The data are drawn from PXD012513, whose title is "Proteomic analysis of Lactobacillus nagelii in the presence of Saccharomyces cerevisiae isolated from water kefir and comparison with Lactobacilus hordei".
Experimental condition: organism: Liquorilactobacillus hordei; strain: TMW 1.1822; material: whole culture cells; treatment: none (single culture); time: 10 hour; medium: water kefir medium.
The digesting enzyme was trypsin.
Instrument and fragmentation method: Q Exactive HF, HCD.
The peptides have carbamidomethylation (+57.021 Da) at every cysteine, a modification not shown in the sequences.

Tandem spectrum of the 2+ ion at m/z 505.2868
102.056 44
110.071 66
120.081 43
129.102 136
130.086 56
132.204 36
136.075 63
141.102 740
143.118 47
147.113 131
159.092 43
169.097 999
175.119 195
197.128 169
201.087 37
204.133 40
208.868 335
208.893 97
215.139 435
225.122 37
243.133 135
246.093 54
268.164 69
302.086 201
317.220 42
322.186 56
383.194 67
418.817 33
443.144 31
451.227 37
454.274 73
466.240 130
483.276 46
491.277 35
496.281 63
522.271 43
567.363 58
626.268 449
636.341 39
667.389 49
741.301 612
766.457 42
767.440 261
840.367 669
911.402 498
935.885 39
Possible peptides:
#1 EIAEIHAVK	high
Mods: none; Elemental formula: C45H76N12O14; Monoisotopic mass: 1008.5604 Da; Measured neutral mass: 1008.559 Da; Residues whose order the peaks leave open: E1-I2, A3-E4, A7-V8
Assignments:
102.056 44 a1
110.071 66 Imm-H
120.081 43 unknown
129.102 136 y1-H2O
130.086 56 y1-NH3
132.204 36 unknown
136.075 63 unknown
141.102 740 unknown
143.118 47 unknown
147.113 131 y1
159.092 43 unknown
169.097 999 unknown
175.119 195 unknown
197.128 169 unknown
201.087 37 unknown
204.133 40 unknown
208.868 335 unknown
208.893 97 unknown
215.139 435 a2
225.122 37 b2-H2O
243.133 135 b2
246.093 54 unknown
268.164 69 unknown
302.086 201 unknown
317.220 42 y3
322.186 56 unknown
383.194 67 unknown
418.817 33 unknown
443.144 31 unknown
451.227 37 unknown
454.274 73 y4
466.240 130 unknown
483.276 46 unknown
491.277 35 unknown
496.281 63 precursor-H2O^2
522.271 43 unknown
567.363 58 y5
626.268 449 unknown
636.341 39 unknown
667.389 49 unknown
741.301 612 unknown
766.457 42 unknown
767.440 261 y7
840.367 669 unknown
911.402 498 unknown
935.885 39 unknown